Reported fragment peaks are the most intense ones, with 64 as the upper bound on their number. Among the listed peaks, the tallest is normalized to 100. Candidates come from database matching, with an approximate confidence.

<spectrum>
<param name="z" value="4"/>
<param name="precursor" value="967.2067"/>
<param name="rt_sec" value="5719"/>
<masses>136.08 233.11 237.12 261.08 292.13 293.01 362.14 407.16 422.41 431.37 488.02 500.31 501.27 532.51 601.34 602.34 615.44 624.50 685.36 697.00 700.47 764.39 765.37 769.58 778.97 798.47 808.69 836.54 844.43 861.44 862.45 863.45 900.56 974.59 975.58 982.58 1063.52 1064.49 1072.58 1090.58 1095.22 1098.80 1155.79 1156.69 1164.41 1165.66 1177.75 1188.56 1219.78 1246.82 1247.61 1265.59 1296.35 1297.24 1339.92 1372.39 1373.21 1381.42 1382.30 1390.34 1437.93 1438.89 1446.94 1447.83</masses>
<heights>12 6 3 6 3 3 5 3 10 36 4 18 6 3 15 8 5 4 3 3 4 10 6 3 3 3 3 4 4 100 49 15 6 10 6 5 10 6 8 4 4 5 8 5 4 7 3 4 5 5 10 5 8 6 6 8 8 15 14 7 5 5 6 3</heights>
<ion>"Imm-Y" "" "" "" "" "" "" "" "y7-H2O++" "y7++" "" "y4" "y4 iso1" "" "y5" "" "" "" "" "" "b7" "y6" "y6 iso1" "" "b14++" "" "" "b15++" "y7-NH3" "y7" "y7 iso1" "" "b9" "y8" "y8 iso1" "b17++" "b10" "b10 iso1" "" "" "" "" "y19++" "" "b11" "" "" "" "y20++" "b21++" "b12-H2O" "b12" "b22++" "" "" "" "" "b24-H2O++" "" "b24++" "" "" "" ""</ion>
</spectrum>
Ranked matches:
1. TDSTGTHSLYTTYQDYEIMFHVSTLLPYTPNNR 99%
Chemical formula: C172H253N43O57S | Matched intensity: 68% | Backbone bonds with an ion: 17 of 32 | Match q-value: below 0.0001 | Source protein: Signal-induced proliferation-associated 1-like protein 3 (Sipa1l3, G3X9J0) | Species: Mus musculus | Precursor neutral mass: 3864.798 Da

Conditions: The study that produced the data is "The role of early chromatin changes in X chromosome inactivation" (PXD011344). The sample originates from Mus musculus. The sample: strain: TX1072 female embryonic stem cell line or derived clone; material: embryonic stem cell nuclear extract; extract: anti-FLAG immunoprecipitation, on-bead digest. The digest was prepared with trypsin. Instrument used: Orbitrap Fusion. Fragmentation used: HCD. Fragment m/z values are accurate only to about 0.5.